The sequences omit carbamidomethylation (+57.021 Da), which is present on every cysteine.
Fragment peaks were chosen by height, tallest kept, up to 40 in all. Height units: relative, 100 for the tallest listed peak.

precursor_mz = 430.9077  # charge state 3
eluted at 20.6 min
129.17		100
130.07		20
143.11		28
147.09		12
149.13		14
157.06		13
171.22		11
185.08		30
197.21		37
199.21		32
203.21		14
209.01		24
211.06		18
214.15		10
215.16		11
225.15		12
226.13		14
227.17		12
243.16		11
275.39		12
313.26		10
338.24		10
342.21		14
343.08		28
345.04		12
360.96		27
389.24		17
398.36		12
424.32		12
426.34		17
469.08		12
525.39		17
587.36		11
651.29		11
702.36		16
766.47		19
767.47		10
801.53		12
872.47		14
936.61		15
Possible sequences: {"KIIAVDM[+15.9949]DNKK": "confident"}
Mods: oxidation on M7
Elemental formula: C55H99N15O18S
Intensity explained: 39%
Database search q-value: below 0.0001
Protein match: Zinc-dependent alcohol dehydrogenase AdhE2 (adhE2, I7GBX4)
Residues: 206-216
Precursor neutral mass: 1289.701 Da
Interpreted peaks:
y1-H2O: 129.17
y1: 147.09
a2 or b4^2+: 214.15
b2-NH3: 225.15
y2: 275.39
b3-NH3: 338.24
y3: 389.24
a4: 398.36
b4: 426.34
y8^2+: 469.08
b5 or y9^2+: 525.39
y5: 651.29
y6: 766.47
y6 isotope: 767.47
y8: 936.61

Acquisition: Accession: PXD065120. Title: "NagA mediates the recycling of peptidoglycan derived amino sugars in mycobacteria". Organism(s): Mycolicibacterium smegmatis. Enzyme used for proteolysis: trypsin. The data come from Orbitrap Fusion. Low-resolution MS/MS; allow 0.5 m/z on fragment masses.